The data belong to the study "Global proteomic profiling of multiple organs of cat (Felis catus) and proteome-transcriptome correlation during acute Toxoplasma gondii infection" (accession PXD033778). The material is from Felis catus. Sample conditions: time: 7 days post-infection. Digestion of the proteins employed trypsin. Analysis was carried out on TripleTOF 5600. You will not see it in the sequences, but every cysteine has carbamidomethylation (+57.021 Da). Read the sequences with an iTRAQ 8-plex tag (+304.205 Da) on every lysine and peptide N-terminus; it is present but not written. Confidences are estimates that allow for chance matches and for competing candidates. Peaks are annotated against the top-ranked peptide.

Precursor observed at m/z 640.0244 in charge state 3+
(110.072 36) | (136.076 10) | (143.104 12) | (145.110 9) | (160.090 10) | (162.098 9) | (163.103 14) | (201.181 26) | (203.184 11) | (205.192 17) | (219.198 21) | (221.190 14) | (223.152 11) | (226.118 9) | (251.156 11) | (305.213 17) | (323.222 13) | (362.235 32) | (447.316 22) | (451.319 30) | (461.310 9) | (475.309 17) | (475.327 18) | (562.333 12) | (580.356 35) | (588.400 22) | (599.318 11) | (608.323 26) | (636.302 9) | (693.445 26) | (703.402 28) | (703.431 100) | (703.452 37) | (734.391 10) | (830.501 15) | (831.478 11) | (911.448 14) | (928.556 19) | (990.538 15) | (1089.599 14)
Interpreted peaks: y1+ +K = 451.32, y2+ +E = 580.36, y3+ +L = 693.45, y4+ +H = 830.50, y5+ +C = 990.54, y7++ +PQ = 608.32, b1+ +G = 362.24, b2+ +L = 475.33, b3+ +L = 588.40, b4+ +D = 703.43, b6+ +PQ = 928.56, b10++ = 734.39, y7-H2O++ = 599.32, a2+ = 447.32, int PQ = 226.12, imm. H = 110.07, whole tag = 305.21
Proposed peptide: GLLDPQCHLEK - very strong
PTMs: only the fixed ones | Formula: C70[13C]14H140N22[15N]2O24S | Calculated monoisotopic mass: 1917.0603 Da | Mass error: -4.7 ppm | Share of listed intensity explained: 57% | Protein: Ribonuclease inhibitor (RNH1, A0ABI7W5Q9) | Residues whose order the peaks leave open: P5-Q6